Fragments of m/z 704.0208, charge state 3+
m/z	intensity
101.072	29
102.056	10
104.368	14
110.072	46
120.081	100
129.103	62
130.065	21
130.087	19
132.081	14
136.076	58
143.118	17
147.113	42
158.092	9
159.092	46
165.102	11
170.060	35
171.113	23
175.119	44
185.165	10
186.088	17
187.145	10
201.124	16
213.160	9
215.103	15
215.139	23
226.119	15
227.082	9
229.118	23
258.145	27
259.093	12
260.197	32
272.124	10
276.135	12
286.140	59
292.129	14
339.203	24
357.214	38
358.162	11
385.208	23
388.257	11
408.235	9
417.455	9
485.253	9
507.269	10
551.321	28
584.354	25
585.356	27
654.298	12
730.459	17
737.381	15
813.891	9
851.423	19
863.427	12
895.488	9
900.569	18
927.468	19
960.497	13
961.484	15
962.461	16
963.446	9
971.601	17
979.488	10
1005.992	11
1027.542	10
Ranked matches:
1. VN[+0.9840]GLVEEFNKQNADYQIK, confident, 99%
Modifications: deamidation on N2; Calculated mass: 2109.0378 Da; Intensity explained: 47%; Bonds covered: 12 of 17; Organism: Bordetella bronchiseptica; Neutral mass: 2109.041 Da
Identified fragments:
101.072  Q immonium
102.056  E immonium
120.081  F immonium
129.103  y1-H2O
130.087  y1-NH3
136.076  Y immonium
147.113  y1
215.103  b2
260.197  y2
272.124  b3
286.140  int(N[+0.9840]GL)
357.214  a4
358.162  int(VEE)
385.208  b4
388.257  y3
551.321  y4
737.381  y6
813.891  y13 2+
851.423  y7
863.427  y14 2+
962.461  y8-NH3
979.488  y8
1005.992  y17 2+

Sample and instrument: Sample species: Bordetella bronchiseptica. Sample details: material: cells; medium: Stainer-Scholte medium. The protein sample was treated with trypsin for digestion. Instrument: Q Exactive.